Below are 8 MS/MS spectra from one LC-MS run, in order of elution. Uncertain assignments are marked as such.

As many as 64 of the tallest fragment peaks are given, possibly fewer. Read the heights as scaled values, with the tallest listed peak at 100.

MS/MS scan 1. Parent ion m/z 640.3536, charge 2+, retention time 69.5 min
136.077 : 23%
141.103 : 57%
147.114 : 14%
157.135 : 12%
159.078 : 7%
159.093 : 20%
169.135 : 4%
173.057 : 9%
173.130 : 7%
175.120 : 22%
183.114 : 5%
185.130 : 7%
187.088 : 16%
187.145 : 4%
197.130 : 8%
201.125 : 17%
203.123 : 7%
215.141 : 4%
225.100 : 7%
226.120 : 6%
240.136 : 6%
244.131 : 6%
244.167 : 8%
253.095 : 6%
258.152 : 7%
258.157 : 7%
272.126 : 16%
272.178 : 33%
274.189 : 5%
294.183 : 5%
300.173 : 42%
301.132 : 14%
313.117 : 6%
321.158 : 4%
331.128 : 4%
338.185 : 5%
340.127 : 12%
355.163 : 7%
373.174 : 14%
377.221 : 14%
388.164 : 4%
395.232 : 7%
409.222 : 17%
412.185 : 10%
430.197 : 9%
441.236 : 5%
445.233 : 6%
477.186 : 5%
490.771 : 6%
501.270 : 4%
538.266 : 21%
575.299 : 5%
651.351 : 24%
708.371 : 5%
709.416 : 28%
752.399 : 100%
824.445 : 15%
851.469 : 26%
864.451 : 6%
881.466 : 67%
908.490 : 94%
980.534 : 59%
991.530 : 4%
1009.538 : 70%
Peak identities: y1 +R = 175.120, y2 +V = 274.189, y7 = 824.445, y8 +G = 881.466, y8²⁺ = 441.236, y9 +V = 980.534, y9²⁺ = 490.771, b2 +LW = 300.173, y10-NH3²⁺ = 575.299, a2 = 272.178, W immonium = 159.093
Leading candidate: LWVGNGEHIVR (uncertain, 45%); LWVGN[+0.9840]GQHIVR (outside chance, 30%)
Different peptides fit this precursor.

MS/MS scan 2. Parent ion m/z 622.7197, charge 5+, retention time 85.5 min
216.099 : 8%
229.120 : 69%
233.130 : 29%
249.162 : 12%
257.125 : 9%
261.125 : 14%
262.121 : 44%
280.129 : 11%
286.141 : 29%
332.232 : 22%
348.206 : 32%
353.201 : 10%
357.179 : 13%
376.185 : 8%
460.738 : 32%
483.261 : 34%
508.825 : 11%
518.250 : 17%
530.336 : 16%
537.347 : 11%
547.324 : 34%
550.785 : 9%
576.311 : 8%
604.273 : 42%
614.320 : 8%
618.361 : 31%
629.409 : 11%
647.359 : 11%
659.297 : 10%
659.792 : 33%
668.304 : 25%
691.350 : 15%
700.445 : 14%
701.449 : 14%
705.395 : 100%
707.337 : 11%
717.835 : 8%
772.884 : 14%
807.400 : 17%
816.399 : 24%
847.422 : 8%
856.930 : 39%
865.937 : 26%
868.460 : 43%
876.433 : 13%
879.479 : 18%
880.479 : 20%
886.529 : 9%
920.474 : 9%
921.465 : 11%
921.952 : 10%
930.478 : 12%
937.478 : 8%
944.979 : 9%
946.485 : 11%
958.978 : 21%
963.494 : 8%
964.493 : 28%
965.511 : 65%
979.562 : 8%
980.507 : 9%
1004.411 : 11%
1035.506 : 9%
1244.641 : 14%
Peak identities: y2 +K[+57.0215]K = 332.232, y4 +SQ = 547.324, y5 +A = 618.361, y6 +S = 705.395, y6²⁺ = 353.201, y7 +Y = 868.460, y8 +P = 965.511, y8²⁺ = 483.261, b2 +VE = 229.120, b16-NH3²⁺ = 921.952, int PLH = 348.206
Leading candidate: VEPLHPDQDQTLVHYSVWPYSASQK[+57.0215]K (outside chance, 35%)

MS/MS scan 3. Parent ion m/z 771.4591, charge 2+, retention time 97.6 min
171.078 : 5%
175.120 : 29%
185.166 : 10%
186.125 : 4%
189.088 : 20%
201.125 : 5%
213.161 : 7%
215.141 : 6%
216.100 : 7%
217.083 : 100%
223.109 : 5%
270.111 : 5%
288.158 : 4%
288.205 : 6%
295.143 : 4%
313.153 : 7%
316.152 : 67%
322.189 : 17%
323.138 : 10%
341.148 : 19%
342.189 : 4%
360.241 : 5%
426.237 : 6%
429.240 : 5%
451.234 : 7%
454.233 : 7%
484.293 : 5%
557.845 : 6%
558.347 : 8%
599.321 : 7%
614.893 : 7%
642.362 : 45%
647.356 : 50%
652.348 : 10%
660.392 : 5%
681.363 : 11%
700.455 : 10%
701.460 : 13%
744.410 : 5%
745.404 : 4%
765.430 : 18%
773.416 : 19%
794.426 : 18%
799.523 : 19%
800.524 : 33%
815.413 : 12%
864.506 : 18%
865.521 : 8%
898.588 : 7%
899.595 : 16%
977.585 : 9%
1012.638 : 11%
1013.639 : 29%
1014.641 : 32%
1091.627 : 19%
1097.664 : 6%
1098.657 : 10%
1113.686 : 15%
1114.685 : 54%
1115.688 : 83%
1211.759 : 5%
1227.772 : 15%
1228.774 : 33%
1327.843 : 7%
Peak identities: y1 +R = 175.120, y2 +I = 288.205, y5 +NK[+57.0215]L = 700.455, y6 +V = 799.523, y7 +V = 898.588, y8 +N = 1012.638, y9 +T = 1113.686, b2 +SE = 217.083, b3 +V = 316.152, b4 +I = 429.240, a2 = 189.088, a3 = 288.158
Leading candidate: SEVITNVVNK[+57.0215]LIR (favoured, 70%)

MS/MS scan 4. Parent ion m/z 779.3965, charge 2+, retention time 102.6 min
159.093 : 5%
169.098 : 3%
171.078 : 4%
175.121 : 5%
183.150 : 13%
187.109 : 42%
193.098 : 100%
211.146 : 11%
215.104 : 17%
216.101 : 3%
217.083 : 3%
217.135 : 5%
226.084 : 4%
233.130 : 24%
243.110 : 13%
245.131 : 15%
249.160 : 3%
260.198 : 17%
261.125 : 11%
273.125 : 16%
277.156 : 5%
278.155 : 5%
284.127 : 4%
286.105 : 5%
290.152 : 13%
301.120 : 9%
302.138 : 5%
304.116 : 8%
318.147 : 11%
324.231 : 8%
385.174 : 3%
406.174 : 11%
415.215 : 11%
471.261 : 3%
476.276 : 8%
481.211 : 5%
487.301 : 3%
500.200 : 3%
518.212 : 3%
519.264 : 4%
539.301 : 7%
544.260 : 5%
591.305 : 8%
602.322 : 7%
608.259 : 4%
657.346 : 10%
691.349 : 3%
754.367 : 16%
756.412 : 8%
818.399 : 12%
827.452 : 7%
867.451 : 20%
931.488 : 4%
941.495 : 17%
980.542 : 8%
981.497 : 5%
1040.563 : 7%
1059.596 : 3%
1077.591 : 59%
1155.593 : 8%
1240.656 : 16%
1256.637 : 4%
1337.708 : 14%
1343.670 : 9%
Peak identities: y2 +LK = 260.198, y4 +TD = 476.276, y5 +D = 591.305, y6 +Y = 754.367, y7 +L = 867.451, y8 +I = 980.542, y9 +P = 1077.591, y9²⁺ = 539.301, y10 +Y = 1240.656, y11 +P = 1337.708, b2 +[+57.0215]-YP = 318.147, b3 +Y = 481.211, b5 +PI = 691.349, a1 = 193.098, a2 = 290.152, int PI-CO = 183.150, int PI = 211.146, int DT = 217.083, int PY-CO = 233.130, int LY-CO = 249.160, int PY = 261.125, int LY = 277.156, int PIL = 324.231, int PYPI = 471.261, int PILYD = 602.322
Leading candidate: [+57.0215]-YPYPILYDTDLK (probable, 85%)
Modified residues: carbamidomethylation on the N-terminus; Formula: C75H108N14O22; Bond coverage: 9 of 11; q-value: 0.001

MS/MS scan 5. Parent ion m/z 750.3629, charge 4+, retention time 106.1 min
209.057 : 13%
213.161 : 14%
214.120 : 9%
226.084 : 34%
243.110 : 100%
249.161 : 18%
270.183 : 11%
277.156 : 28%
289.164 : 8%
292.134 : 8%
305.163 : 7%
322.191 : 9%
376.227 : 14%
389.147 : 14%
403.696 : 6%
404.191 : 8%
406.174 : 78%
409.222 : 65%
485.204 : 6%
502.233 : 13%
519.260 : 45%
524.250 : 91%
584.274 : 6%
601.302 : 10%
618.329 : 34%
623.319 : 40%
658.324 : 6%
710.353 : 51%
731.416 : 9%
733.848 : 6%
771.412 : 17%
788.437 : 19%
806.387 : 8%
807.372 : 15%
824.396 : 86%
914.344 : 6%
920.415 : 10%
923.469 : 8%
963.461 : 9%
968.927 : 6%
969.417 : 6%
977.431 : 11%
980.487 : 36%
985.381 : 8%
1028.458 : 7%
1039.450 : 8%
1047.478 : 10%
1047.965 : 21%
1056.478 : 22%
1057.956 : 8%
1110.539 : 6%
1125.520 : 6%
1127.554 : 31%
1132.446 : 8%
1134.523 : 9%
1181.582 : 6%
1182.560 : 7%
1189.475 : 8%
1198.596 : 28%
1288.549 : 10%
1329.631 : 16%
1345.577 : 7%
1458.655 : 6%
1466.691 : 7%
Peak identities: y2 +FR = 322.191, y3 +S = 409.222, y4 +D = 524.250, y5 +V = 623.319, y6 +S = 710.353, y7 +N = 824.396, y8 +V = 923.469, y9 +G = 980.487, y10 +F = 1127.554, y11 +A = 1198.596, y12 +M = 1329.631, y13 +H = 1466.691, y13²⁺ = 733.848, y17²⁺ = 920.415, y18²⁺ +N = 977.431, y20²⁺ +GT = 1056.478, y22²⁺ +GV = 1134.523, b2 +NQ = 243.110, b3 +Y = 406.174, b4 +L = 519.260, b5 +V = 618.329, b6 +L = 731.416, b7 +G = 788.437, y2-NH3 = 305.163, y7-H2O = 806.387, y7-NH3 = 807.372, y7-H2O²⁺ = 403.696, y7-NH3²⁺ = 404.191, y9-NH3 = 963.461, y10-NH3 = 1110.539, y18-NH3²⁺ = 968.927, y20-NH3²⁺ = 1047.965, y22-H2O²⁺ = 1125.520, b2-NH3 = 226.084, b3-NH3 = 389.147, b4-NH3 = 502.233, b5-NH3 = 601.302, b7-NH3 = 771.412, int LV = 213.161, int VN = 214.120, int YL-CO = 249.161, int VLG = 270.183, int YL = 277.156, int QY = 292.134, int YLV = 376.227
Leading candidate: NQYLVLGVGTNSNGDHMAFGVNSVDSFR (favoured, 75%)

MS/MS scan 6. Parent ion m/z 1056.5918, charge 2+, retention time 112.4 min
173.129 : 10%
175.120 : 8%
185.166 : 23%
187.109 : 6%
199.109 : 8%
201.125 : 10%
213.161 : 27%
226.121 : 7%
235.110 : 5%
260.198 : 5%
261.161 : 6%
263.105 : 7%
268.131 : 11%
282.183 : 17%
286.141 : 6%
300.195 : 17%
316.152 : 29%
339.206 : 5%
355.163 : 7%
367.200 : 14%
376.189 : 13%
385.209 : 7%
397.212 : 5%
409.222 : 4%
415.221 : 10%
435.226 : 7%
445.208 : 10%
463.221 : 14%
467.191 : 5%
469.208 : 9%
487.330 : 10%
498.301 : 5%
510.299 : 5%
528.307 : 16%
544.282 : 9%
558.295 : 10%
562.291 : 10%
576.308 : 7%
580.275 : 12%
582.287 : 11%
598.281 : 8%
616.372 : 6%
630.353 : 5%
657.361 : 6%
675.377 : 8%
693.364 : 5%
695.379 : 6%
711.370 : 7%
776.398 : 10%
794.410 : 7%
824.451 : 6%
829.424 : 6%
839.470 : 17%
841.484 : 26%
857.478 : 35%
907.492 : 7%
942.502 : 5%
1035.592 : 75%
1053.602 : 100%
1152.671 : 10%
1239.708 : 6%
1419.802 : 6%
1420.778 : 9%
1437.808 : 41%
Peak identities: y2 +IK = 260.198, y4 +NL = 487.330, y5 +E = 616.372, y7 +P[+15.9949]Q = 857.478, y9 +PV = 1053.602, y10 +V = 1152.671, y11 +S = 1239.708, y13 +PT = 1437.808, b2 +IV = 213.161, b3 +S = 300.195, b5 +LD = 528.307, b6 +F = 675.377, y7-H2O = 839.470, y9-H2O = 1035.592, y13-H2O = 1419.802, y13-NH3 = 1420.778, b3-H2O = 282.183, b5-H2O = 510.299, b6-H2O = 657.361, b9-H2O = 942.502, a2 = 185.166, int SL-CO = 173.129, int VS = 187.109, int PT = 199.109, int SL = 201.125, int DF-CO = 235.110, int DF = 263.105, int PTS-H2O = 268.131, int PTS = 286.141, int SLD = 316.152, int LDF = 376.189, int PTSV = 385.209, int VSLD = 415.221, int SLDF = 463.221, int P[+15.9949]QENLI = 711.370
Leading candidate: IVSLDFPTSVPVP[+15.9949]QENLIK (favoured, 65%); IVSLDFPTSVP[+15.9949]VPQENLIK (outside chance, 10%)
The site of the modification is ambiguous.

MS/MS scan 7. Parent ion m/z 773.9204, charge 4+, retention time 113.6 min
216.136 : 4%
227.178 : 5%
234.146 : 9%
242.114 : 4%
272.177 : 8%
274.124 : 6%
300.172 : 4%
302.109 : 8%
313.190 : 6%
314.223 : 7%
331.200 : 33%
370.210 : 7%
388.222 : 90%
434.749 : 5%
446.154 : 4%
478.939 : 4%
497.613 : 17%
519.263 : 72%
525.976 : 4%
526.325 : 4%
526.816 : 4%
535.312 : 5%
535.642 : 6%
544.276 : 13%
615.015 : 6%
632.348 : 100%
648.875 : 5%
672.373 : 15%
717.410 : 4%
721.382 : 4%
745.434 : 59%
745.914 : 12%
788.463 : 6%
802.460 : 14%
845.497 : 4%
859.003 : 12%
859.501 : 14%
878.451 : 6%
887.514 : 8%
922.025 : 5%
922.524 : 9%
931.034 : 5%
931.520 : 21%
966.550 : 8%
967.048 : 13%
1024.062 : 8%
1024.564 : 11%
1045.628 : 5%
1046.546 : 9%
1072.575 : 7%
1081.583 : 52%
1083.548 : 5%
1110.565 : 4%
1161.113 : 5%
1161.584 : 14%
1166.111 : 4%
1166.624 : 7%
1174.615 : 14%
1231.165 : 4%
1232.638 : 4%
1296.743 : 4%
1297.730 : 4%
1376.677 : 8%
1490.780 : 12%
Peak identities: y2 +SK = 234.146, y3 +P = 331.200, y4 +G = 388.222, y5 +M = 519.263, y6 +L = 632.348, y7 +L = 745.434, y8 +W = 931.520, y9 +D = 1046.546, y10 +D = 1161.584, y13 +GSA = 1376.677, b4 = 544.276, b5 +K = 672.373, b7²⁺ +PV = 434.749, b9²⁺ +AL = 526.816, b11 +LM = 1296.743, b11²⁺ = 648.875, b12²⁺ +H = 717.410, b13²⁺ +G = 745.914, b13³⁺ = 497.613, b14²⁺ +L = 802.460, b14³⁺ = 535.312, b15²⁺ +L = 859.003, b16²⁺ +G = 887.514, b17²⁺ +S = 931.034, b18²⁺ +A = 966.550, b19²⁺ +D = 1024.062, b20²⁺ +D = 1081.583, b20³⁺ = 721.382, b21²⁺ +W = 1174.615, b22²⁺ +L = 1231.165, y2-H2O = 216.136, y3-H2O = 313.190, y4-H2O = 370.210, b17-H2O²⁺ = 922.025, b17-NH3²⁺ = 922.524, b20-H2O²⁺ = 1072.575, b21-NH3²⁺ = 1166.111, int LL = 227.178, int GPS = 242.114, int WL-CO = 272.177, int WL = 300.172, int KK[+57.0215] = 314.223, b14³⁺+i = 535.642, b15²⁺+i = 859.501, b18²⁺+i = 967.048, b19²⁺+i = 1024.564
Leading candidate: DDKK[+57.0215]KPVALLMHGLLGSADDWLLMGPSK (outside chance, 30%); DDK[+57.0215]KKPVALLMHGLLGSADDWLLMGPSK (outside chance, 30%); DDKKK[+57.0215]PVALLMHGLLGSADDWLLMGPSK (outside chance, 5%)
The site of the modification is ambiguous.

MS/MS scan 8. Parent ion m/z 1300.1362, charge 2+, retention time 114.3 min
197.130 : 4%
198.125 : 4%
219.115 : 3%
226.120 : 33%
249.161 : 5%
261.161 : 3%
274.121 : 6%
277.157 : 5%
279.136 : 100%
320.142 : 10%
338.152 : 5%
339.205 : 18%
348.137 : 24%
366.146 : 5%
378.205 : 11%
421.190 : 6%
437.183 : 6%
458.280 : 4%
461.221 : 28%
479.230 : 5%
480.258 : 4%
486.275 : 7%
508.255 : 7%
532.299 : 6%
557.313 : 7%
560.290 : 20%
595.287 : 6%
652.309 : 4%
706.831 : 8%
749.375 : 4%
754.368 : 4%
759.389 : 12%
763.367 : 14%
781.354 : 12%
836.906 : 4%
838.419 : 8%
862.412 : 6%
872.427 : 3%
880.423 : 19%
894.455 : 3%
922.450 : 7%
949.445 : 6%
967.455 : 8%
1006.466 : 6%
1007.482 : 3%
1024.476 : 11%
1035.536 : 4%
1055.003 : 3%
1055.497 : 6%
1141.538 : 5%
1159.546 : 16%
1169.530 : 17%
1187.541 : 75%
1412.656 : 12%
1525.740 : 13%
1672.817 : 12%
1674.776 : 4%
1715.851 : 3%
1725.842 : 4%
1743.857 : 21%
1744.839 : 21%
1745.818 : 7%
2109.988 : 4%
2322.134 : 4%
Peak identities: y2 +PY = 279.136, y3 +V = 378.205, b5 = 508.255, b6 +S = 595.287, b7 +G = 652.309, b8 +E = 781.354, b9 +V = 880.423, b10 +S = 967.455, b11 +G = 1024.476, b12 +Y = 1187.541, b14 +PQ = 1412.656, b14²⁺ = 706.831, b15 +L = 1525.740, b15²⁺ = 763.367, b16 +F = 1672.817, b16²⁺ = 836.906, b17 +A = 1743.857, b17²⁺ = 872.427, b19²⁺ +W[+15.9949]Y = 1055.003, b9-H2O = 862.412, b10-H2O = 949.445, b11-H2O = 1006.466, b12-H2O = 1169.530, b15-H2O²⁺ = 754.368, b17-H2O = 1725.842, a5 = 480.258, a12 = 1159.546, a17 = 1715.851, int VP = 197.130, int PQ-CO = 198.125, int FA = 219.115, int PQ = 226.120, int YI-CO = 249.161, int LF = 261.161, int AW[+15.9949] = 274.121, int YI = 277.157, int W[+15.9949]Y-CO = 338.152, int PQL = 339.205, int W[+15.9949]Y = 366.146, int FAW[+15.9949] = 421.190, int AW[+15.9949]Y = 437.183, int W[+15.9949]YI = 479.230, int PQLF = 486.275, int PQLFA = 557.313, int PQLFAW[+15.9949] = 759.389, b19²⁺+i = 1055.497
Leading candidate: EALGHSGEVSGYPQLFAW[+15.9949]YIVPY (favoured, 75%)

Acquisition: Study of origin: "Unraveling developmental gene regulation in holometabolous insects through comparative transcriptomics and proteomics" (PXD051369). The sample material stems from Bombyx mori. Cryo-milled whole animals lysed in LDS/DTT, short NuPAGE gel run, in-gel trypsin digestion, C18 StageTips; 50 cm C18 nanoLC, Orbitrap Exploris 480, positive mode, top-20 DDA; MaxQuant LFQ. Proteolysis: trypsin. Fragmentation was carried out by HCD, with Orbitrap Exploris 480 as the instrument.